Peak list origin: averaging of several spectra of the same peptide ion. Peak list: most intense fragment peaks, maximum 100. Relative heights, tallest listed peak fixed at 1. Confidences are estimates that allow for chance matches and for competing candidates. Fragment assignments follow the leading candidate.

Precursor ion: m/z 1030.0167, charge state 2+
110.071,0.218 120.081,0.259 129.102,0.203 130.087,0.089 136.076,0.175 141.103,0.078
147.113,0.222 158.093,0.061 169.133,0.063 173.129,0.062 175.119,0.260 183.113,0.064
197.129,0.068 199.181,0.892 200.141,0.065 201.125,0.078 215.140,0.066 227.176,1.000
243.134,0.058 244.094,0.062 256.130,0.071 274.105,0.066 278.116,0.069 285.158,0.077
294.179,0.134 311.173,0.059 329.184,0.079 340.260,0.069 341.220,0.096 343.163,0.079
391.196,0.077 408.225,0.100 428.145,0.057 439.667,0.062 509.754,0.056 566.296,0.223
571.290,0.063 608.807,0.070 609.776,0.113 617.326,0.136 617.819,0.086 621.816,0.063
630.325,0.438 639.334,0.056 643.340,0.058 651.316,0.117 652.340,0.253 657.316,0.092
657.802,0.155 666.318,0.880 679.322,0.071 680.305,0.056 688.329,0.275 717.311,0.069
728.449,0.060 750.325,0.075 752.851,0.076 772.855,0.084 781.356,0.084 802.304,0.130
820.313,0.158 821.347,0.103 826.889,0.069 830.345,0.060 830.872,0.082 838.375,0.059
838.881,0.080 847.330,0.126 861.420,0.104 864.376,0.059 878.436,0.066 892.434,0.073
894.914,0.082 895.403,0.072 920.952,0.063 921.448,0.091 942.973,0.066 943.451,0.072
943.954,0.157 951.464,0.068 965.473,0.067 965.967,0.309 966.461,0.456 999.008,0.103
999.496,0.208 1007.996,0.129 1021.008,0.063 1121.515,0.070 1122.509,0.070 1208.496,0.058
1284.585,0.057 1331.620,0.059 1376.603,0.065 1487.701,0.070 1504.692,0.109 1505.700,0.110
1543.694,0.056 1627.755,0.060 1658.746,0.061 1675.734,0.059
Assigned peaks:
| m/z | ion |
|---|---|
| 227.18 | b2 |
| 199.18 | a2 |
| 120.08 | immonium F |
| 147.11 | y1 |
| 129.10 | y1-H2O |
| 136.08 | immonium Y |
| 294.18 | y2 |
| 1505.70 | y14 isotope |
| 1504.69 | y14 |
| 408.23 | y3 |
| 341.22 | internal-LIN |
| 130.09 | y1-NH3 |
| 329.18 | internal-INT |
| 285.16 | internal-GGIG |
| 391.20 | y3-NH3 |
| 752.85 | y14 2+ |
| 256.13 | internal-PAS |
| 1121.52 | y10 |
| 1122.51 | y10 isotope |
| 340.26 | b3 |
| 1021.01 | prec-H2O 2+ |
| 571.29 | y4 |
| 311.17 | internal-INT-H2O |
Likeliest peptide: ILINTPASQGGIGDLYNFK with a potassium ion in place of a proton (+37.956 Da); the site is not settled
How sure: 90%
Protein match: Bifunctional aldehyde-alcohol dehydrogenase AdhE (adhE, P0A9Q7) | Residues: 394-412 | Species: Escherichia coli

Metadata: The sample was prepared from Escherichia coli. Precursors were fragmented using HCD.